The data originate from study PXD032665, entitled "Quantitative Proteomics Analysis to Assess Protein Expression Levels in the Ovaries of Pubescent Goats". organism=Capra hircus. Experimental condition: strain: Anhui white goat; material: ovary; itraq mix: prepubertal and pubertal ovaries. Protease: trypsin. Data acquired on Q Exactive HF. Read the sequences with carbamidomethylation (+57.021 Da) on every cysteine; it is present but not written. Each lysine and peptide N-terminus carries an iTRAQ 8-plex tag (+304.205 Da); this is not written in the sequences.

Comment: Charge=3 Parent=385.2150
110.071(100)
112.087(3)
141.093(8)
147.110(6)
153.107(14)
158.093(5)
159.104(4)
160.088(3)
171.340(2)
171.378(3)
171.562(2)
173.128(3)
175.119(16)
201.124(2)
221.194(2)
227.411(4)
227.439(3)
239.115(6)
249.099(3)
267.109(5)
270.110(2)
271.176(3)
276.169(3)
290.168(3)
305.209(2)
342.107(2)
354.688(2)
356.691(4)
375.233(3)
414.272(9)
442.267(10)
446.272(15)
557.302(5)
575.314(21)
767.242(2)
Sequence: HHEASLR (secure)
Formula: C42[13C]7H80N17[15N]O14
Calculated mass: 1152.6307 Da
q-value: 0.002
Protein match: Nucleoporin 210 (NUP210, A0A452F5S9)
Taxon: Capra hircus
Observed mass: 1152.623 Da
Order taken from the database: S5-L6
Interpreted peaks: {"y1": 175.119, "y3": 375.233, "y4": 446.272, "y5": 575.314, "y6^2": 356.691, "b1": 442.267, "b2^2": 290.168, "b3^2": 354.688, "y1-17": 158.093, "y2-17": 271.176, "y5-18": 557.302, "a1": 414.272, "int(SL-28)": 173.128, "int(SL)": 201.124, "int(HE-28)": 239.115, "int(HE-18)": 249.099, "int(HE)": 267.109, "immonium H": 110.071, "immonium R-17": 112.087}